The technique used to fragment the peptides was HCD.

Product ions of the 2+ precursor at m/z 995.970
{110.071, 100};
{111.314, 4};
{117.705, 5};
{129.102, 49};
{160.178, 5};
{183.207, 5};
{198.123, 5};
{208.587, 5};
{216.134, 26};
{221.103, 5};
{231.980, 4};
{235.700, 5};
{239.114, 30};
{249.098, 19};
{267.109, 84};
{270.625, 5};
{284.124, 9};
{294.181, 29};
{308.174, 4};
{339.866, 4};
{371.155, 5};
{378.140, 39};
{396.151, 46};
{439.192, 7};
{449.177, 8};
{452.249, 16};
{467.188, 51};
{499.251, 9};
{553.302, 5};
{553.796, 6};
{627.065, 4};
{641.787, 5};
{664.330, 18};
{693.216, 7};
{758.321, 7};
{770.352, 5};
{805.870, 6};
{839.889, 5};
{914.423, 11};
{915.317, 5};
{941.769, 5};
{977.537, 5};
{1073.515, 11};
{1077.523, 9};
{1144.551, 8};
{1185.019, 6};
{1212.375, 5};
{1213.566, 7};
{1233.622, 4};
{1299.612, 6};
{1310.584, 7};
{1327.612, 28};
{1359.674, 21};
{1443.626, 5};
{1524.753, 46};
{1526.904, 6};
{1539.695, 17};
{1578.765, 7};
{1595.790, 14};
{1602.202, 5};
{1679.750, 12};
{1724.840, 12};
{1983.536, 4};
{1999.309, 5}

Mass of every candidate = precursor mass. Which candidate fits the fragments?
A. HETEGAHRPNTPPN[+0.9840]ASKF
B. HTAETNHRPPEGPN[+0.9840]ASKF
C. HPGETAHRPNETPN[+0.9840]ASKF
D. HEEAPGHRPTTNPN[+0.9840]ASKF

Candidate D: HEEAPGHRPTTNPN[+0.9840]ASKF.

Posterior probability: 99%
Ions assigned:
294.181 → y2
452.249 → y4
664.330 → y6
1077.523 → y10
1233.622 → y11
1524.753 → y14
1595.790 → y15
1724.840 → y16
267.109 → b2
396.151 → b3
467.188 → b4
758.321 → b7
914.423 → b8
1213.566 → b11
1327.612 → b12
1539.695 → b14
770.352 → b14^2+
805.870 → b15^2+
1578.765 → y15-17
249.098 → b2-18
378.140 → b3-18
449.177 → b4-18
1310.584 → b12-17
1679.750 → b16-18
239.114 → a2
439.192 → a4
1299.612 → a12
198.123 → int(SK-18)
216.134 → int(SK)
284.124 → int(PN[+0.9840]A)
371.155 → int(PN[+0.9840]AS)
499.251 → int(PN[+0.9840]ASK)
110.071 → Imm-H